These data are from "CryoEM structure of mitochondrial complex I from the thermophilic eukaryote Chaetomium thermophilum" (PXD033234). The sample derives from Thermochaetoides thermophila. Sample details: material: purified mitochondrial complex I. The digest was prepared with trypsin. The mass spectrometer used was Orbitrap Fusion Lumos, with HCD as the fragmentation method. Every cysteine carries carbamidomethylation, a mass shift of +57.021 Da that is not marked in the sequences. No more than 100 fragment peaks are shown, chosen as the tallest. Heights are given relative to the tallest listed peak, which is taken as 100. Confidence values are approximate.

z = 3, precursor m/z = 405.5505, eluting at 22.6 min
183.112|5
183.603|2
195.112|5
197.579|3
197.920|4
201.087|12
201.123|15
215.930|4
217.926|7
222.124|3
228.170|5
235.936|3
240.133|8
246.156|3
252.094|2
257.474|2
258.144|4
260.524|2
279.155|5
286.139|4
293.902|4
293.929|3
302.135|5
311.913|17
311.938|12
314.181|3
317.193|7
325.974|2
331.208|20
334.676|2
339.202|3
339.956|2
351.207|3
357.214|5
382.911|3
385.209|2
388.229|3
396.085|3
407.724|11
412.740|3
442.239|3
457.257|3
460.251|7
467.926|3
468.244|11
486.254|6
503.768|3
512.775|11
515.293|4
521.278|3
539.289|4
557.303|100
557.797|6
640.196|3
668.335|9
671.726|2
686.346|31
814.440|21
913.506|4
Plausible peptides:
  TAEVKEPEGVR [high]
Calculated mass: 1213.6303 Da; Mass error: -0.5 ppm; Explained intensity: 64%; Cleavages seen: 6 of 10; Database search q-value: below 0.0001; From protein: Fatty acid oxygenase-like protein (CTHT_0019380, G0S322); Position in protein: 696-706; Species: Chaetomium thermophilum; Neutral mass: 1213.630 Da; Order taken from the database: T1-E3, G9-R11
Ion assignments: int AE at 201.087 | int VK at 228.170 | int KE-H2O at 240.133 | int KE at 258.144 | y5 2+ at 279.155 | int EGV at 286.139 | b3 at 302.135 | y3-NH3 at 314.181 | y3 at 331.208 | int EVK-H2O at 339.202 | int EVK at 357.214 | y7 2+ at 407.724 | y4-H2O at 442.239 | y8 2+ at 457.257 | y4 at 460.251 | int EVKE at 486.254 | y9-H2O 2+ at 512.775 | y5-H2O at 539.289 | y5 at 557.303 | y6-H2O at 668.335 | y6 at 686.346 | y7 at 814.440 | y8 at 913.506